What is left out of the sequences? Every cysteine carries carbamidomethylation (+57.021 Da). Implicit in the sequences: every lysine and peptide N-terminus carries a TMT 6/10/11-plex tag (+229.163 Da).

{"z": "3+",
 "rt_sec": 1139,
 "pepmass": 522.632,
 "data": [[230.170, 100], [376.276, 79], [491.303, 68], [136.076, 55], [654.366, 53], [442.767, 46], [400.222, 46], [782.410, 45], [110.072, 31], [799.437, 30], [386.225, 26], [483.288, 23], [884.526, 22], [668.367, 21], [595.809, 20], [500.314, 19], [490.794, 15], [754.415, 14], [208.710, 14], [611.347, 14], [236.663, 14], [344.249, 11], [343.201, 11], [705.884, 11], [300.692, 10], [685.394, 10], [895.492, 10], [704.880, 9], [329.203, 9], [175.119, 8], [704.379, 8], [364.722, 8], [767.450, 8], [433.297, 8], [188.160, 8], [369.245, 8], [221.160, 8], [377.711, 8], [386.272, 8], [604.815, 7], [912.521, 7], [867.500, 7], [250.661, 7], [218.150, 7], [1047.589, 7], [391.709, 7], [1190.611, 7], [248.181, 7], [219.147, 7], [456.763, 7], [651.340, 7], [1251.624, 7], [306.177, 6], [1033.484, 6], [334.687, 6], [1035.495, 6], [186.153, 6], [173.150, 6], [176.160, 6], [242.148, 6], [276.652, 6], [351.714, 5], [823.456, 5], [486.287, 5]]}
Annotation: 376.276 -> y1; 491.303 -> y2; 654.366 -> y3; 767.450 -> y4; 386.272 -> b1; 500.314 -> b2; 250.661 -> b2++; 685.394 -> b4; 343.201 -> b4++; 799.437 -> b5; 400.222 -> b5++; 912.521 -> b6; 456.763 -> b6++; 1190.611 -> b8; 595.809 -> b8++; 483.288 -> b2-NH3; 242.148 -> b2-NH3++; 611.347 -> b3-NH3; 306.177 -> b3-NH3++; 668.367 -> b4-NH3; 334.687 -> b4-NH3++; 782.410 -> b5-NH3; 391.709 -> b5-NH3++; 895.492 -> b6-NH3; 884.526 -> a6; 136.076 -> imm. Y; 230.170 -> whole tag
Proposed sequence: RNQGNLYDK
Estimated probability: 0.99
Elemental formula: C62[13C]8H114N18[15N]2O20
Theoretical neutral mass: 1564.8727 Da
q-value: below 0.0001
Protein: Dolichyl-diphosphooligosaccharide--protein glycosyltransferase subunit STT3B (STT3B, Q8TCJ2)
Organism: Homo sapiens
Measured neutral mass: 1564.874 Da
Residues the ladder does not order: Q3-G4

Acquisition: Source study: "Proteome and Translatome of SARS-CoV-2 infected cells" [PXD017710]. Origin (species): Homo sapiens. Sample details: run type: fraction series; material: cells; fraction: 4. The peptides result from digestion with trypsin. Acquired on Q Exactive HF with HCD.